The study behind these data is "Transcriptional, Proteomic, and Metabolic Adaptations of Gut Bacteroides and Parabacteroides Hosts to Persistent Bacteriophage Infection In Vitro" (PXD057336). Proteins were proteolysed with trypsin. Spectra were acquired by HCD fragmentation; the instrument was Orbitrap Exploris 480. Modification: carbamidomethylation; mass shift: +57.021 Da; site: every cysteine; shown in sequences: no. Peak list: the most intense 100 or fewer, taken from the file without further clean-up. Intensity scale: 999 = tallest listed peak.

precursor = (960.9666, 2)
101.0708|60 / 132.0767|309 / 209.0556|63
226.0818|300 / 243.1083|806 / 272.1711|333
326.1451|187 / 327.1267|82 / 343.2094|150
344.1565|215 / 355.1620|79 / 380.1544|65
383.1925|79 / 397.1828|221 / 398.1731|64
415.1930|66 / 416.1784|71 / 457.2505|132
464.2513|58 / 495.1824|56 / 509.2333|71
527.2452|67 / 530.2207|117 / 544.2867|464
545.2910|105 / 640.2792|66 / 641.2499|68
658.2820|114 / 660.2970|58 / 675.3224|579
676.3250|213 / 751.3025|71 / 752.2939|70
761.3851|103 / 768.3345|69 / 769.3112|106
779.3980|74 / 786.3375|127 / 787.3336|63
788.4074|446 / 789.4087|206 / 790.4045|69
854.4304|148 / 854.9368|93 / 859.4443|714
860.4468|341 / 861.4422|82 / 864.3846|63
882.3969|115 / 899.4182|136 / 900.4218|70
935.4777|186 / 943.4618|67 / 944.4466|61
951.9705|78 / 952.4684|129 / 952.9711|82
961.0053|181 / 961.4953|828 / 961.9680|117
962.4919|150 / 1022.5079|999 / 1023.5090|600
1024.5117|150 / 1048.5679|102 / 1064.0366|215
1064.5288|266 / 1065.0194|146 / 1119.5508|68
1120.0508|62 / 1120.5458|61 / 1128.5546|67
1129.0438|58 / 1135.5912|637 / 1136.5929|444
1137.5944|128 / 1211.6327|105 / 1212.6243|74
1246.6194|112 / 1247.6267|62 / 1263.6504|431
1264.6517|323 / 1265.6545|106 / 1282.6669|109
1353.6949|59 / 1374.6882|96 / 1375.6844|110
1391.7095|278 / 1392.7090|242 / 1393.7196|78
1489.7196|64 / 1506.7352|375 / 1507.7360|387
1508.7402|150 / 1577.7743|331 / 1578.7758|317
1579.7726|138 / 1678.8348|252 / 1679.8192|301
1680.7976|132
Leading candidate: NQTADQQLYALMSNAPR
Match probability: 0.99
Alternatives: none
Molecular formula: C80H129N25O28S | Precursor error: +1.4 ppm | Matched intensity: 70% | Cleavages seen: 14 of 16 | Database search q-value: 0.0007 | Measured neutral mass: 1919.919 Da
Labelled peaks:
| m/z | ion |
|---|---|
| 272.1711 | y2 |
| 343.2094 | y3 |
| 457.2505 | y4 |
| 544.2867 | y5 |
| 675.3224 | y6 |
| 788.4074 | y7 |
| 859.4443 | y8 |
| 1022.5079 | y9 |
| 1135.5912 | y10 |
| 1263.6504 | y11 |
| 1391.7095 | y12 |
| 1506.7352 | y13 |
| 1577.7743 | y14 |
| 1678.8348 | y15 |
| 243.1083 | b2 |
| 344.1565 | b3 |
| 415.1930 | b4 |
| 530.2207 | b5 |
| 658.2820 | b6 |
| 786.3375 | b7 |
| 899.4182 | b8 |
| 1374.6882 | y12-NH3 |
| 1489.7196 | y13-NH3 |
| 226.0818 | b2-NH3 |
| 326.1451 | b3-H2O |
| 327.1267 | b3-NH3 |
| 397.1828 | b4-H2O |
| 641.2499 | b6-NH3 |
| 769.3112 | b7-NH3 |
| 882.3969 | b8-NH3 |
| 416.1784 | internal-QTAD |
| 101.0708 | imm. Q |
| 545.2910 | y5+i |
| 676.3250 | y6+i |
| 787.3336 | b7+i |
| 789.4087 | y7+i |
| 860.4468 | y8+i |
| 900.4218 | b8+i |
| 1023.5090 | y9+i |
| 1024.5117 | y9+2i |
| 1136.5929 | y10+i |
| 1137.5944 | y10+2i |
| 1264.6517 | y11+i |
| 1265.6545 | y11+2i |
| 1375.6844 | y12-NH3+i |
| 1392.7090 | y12+i |
| 1393.7196 | y12+2i |
| 1507.7360 | y13+i |
| 1508.7402 | y13+2i |
| 1578.7758 | y14+i |
| 1579.7726 | y14+2i |